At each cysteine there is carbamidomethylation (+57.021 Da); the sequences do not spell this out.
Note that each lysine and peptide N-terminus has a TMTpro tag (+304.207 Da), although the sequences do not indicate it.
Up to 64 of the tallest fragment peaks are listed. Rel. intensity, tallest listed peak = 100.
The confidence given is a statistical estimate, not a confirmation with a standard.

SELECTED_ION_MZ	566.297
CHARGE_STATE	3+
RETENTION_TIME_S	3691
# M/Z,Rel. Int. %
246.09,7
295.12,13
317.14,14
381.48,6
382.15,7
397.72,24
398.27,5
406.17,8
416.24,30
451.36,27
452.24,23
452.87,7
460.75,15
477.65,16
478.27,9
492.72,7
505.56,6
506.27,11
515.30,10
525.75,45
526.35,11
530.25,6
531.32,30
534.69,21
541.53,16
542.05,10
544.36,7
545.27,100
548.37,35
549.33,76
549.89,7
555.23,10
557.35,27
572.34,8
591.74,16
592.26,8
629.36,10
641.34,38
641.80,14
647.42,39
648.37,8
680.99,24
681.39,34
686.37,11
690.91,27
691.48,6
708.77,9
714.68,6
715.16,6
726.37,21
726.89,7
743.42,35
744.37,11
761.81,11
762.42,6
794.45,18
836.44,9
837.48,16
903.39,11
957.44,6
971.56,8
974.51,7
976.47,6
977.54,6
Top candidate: GDAVFCGGGGVVAAR (confidence 99%)
Formula: C66[13C]7H118N20[15N]2O22S | Monoisotopic mass: 1695.8687 Da | Explained intensity: 41% | Observed mass: 1695.869 Da | Residues whose order the peaks leave open: G1-A3
Interpreted peaks: y2 246.09, y3 317.14, y4-H2O 398.27, y4 416.24, b7++ 506.27, y5 515.30, y11++ 525.75, b3-H2O 530.25, b8++ 534.69, b3 548.37, y6 572.34, b10++ 591.74, y7 629.36, b11++ 641.34, b4 647.42, b4 isotope 648.37, y8 686.37, b12++ 690.91, b13++ or y9-NH3 726.37, y9 743.42, y9 isotope 744.37, b14++ 761.81, b5 794.45, y10 903.39

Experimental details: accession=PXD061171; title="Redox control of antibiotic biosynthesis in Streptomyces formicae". Organism(s): Streptomyces formicae. Recorded for this sample: material: whole-cell biomass; medium: SFM agar; time: 5 days growth. Protein cleavage by trypsin. The measurements used Orbitrap Eclipse as the mass spectrometer and CID for fragmentation. Low-resolution MS/MS; allow 0.5 m/z on fragment masses.